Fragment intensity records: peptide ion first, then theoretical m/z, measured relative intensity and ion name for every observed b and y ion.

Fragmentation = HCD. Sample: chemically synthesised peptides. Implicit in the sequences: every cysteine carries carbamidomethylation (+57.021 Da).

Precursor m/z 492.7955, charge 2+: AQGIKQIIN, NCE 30
133.061	86	y1
200.103	44	b2
246.145	21	y2
257.124	13	b3
313.685	8	b6^2
370.208	6	b4
487.287	6	y4
498.303	6	b5
615.382	17	y5
626.362	34	b6
728.466	4	y6
739.446	100	b7
785.488	44	y7
852.530	29	b8

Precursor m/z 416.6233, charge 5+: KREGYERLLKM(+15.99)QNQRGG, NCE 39
289.162	100	y3
417.220	42	y4
460.241	19	b7^2
516.783	8	b8^2
531.263	15	y5
573.325	42	b9^2
637.372	12	b10^2
658.864	4	y11^2

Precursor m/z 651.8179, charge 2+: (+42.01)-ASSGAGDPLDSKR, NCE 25
175.119	11	y1
201.087	8	b2
288.119	4	b3
303.214	5	y2
345.140	31	b4
358.208	12	y6^2
390.246	37	y3
416.178	25	b5
444.233	6	y8^2
473.199	5	b6
479.751	7	y9^2
505.273	24	y4
508.262	14	y10^2
551.778	18	y11^2
588.226	7	b7
595.294	29	y12^2
618.357	3	y5
715.410	100	y6
798.363	2	b9
830.437	9	y7
887.458	29	y8
958.495	9	y9
1015.517	15	y10
1102.549	5	y11

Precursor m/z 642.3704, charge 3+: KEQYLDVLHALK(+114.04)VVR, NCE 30
175.119	27	y1
258.145	6	b2
274.187	6	y2
373.256	9	y3
386.203	6	b3
400.261	4	y6^2
468.791	88	y7^2
525.333	14	y8^2
549.267	5	b4
563.798	44	b9^2
574.867	34	y9^2
599.317	26	b10^2
615.394	33	y4
632.380	15	y10^2
655.859	8	b11^2
662.351	8	b5
688.922	26	y11^2
728.478	52	y5
770.454	41	y12^2
776.928	7	b12^2
777.378	28	b6
799.515	100	y6
826.462	41	b13^2
834.483	52	y13^2
876.446	27	b7
899.005	75	y14^2
936.574	50	y7
989.530	45	b8
1049.658	13	y8
1263.753	8	y10

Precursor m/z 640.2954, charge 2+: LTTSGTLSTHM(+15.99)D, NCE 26
215.139	75	b2
281.080	7	y2
316.187	18	b3
418.139	14	y3
460.240	3	b5
519.187	14	y4
533.229	18	y10^2
561.288	5	b6
583.753	5	y11^2
606.219	26	y5
719.303	20	y6
820.351	12	y7
877.372	39	y8
964.404	46	y9
1065.452	100	y10

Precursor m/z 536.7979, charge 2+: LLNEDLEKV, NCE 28
118.086	2	y1
227.175	34	b2
246.181	14	y2
341.218	5	b3
375.224	7	y3
423.714	2	y7^2
470.261	1	b4
480.256	4	y8^2
488.308	6	y4
585.288	3	b5
603.335	12	y5
698.372	1	b6
732.377	12	y6
827.415	2	b7
846.420	100	y7
959.504	22	y8

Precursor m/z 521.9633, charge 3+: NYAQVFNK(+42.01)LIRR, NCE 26
278.114	7	b2
349.151	4	b3
494.806	9	y7^2
544.340	14	y8^2
608.370	35	y9^2
643.888	100	y10^2
725.420	8	y11^2

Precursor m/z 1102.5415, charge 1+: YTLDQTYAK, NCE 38
147.113	32	y1
218.150	54	y2
265.118	100	b2
378.202	7	b3
381.213	37	y3
482.261	27	y4
493.229	24	b4
621.288	7	b5

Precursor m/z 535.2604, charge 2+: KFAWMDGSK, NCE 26
147.113	19	y1
276.171	13	b2
291.166	35	y3
347.208	6	b3
406.193	10	y4
533.287	5	b4
537.234	16	y5
723.313	28	y6
779.354	18	b6
794.350	87	y7
836.376	1	b7
923.408	8	b8
941.419	100	y8

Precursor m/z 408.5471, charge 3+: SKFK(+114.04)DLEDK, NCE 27
147.113	35	y1
216.134	53	b2
252.637	4	y4^2
262.140	59	y2
303.174	12	b4^2
360.687	7	b5^2
363.203	21	b3
391.182	48	y3
431.219	9	y6^2
504.266	51	y4
504.753	31	y7^2
568.801	11	y8^2
605.341	5	b4
619.293	100	y5
720.367	16	b5

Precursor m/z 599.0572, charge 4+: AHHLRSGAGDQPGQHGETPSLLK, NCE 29
147.113	21	y1
209.103	62	b2
260.197	11	y2
346.162	9	b3
491.272	16	y9^2
501.747	7	b10^2
517.250	5	b15^3
557.366	5	y5
565.776	16	b11^2
579.272	5	b17^3
612.954	7	b18^3
632.338	13	y12^2
642.813	4	b13^2
658.413	4	y6
674.316	9	b20^3
683.355	20	y20^3
696.367	4	y13^2
706.843	11	b14^2
729.042	100	y21^3
782.392	3	y15^2
787.456	3	y7
844.477	14	y8
918.928	3	b18^2
981.536	5	y9
1002.486	13	b10
1010.970	8	b20^2
1067.512	4	b21^2
1130.545	4	b11